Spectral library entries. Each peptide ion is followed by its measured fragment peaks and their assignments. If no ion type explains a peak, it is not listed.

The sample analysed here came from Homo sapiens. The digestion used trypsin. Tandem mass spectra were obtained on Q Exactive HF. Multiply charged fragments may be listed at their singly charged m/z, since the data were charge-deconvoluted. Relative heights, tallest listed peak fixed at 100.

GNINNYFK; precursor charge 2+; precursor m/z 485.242
798.408|27 y6
685.326|92 y5
668.304|23 y5-NH3
571.286|56 y4
457.242|28 y3
392.153|51 int. NNY
342.174|13 int. NIN
294.181|82 y2
172.071|100 b2
155.045|58 b2-NH3
147.113|79 y1
Assignment confidence: 99%

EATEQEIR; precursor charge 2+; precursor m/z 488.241
846.430|11 y7
775.395|53 y6
757.379|5 y6-H2O
674.346|58 y5
656.340|25 y5-H2O
545.305|100 y4
528.278|24 y4-NH3
527.292|9 y4-H2O
417.246|40 y3
399.234|7 y3-H2O
288.203|76 y2
284.125|16 b3-H2O
271.176|8 y2-NH3
258.109|8 int. EQ
240.098|11 int. EQ-H2O
231.097|14 int. TE
213.087|10 int. TE-H2O
203.103|22 int. TE-CO
201.087|14 b2
183.076|33 b2-H2O
175.119|71 y1
173.092|48 a2
158.092|8 y1-NH3
Assignment confidence: 99%

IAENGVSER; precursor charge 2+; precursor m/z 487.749
861.409|79 y8
790.370|98 y7
773.338|22 y7-NH3
772.362|10 y7-H2O
661.326|65 y6
644.296|17 y6-NH3
547.283|30 y5
391.194|42 y3
201.087|18 int. AE
185.129|47 b2
175.119|100 y1
173.092|17 int. AE-CO
158.093|27 y1-NH3
157.134|51 a2
Assignment confidence: 99%

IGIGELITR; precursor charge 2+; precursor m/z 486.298
858.504|90 y8
801.488|21 y7
688.397|100 y6
631.372|11 y5
502.336|20 y4
420.753|4 y8-H2O^2
389.249|6 y3
300.154|12 int. IGE
276.165|8 y2
259.139|7 y2-NH3
243.133|4 int. EL
228.135|6 int. GIG
215.139|9 int. IT
197.128|14 int. IT-H2O
187.144|5 int. IT-CO
175.119|25 y1
171.112|25 b2
158.093|6 y1-NH3
Assignment confidence: 99%

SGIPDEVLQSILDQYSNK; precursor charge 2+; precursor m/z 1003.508
1407.731|10 y12
1308.696|39 y11
1178.566|36 y10-NH3
1067.539|33 y9
980.493|15 y8
867.415|37 y7
754.337|40 y6
698.339|8 b7
682.340|11 int. PDEVLQ
639.309|28 y5
622.287|25 y5-NH3
554.279|19 int. PDEVL
511.249|20 y4
441.196|78 int. PDEV
357.178|17 int. LDQ
348.187|28 y3
344.143|11 int. DEV
342.128|100 int. PDE
261.156|15 y2
147.112|14 y1
Assignment confidence: 98%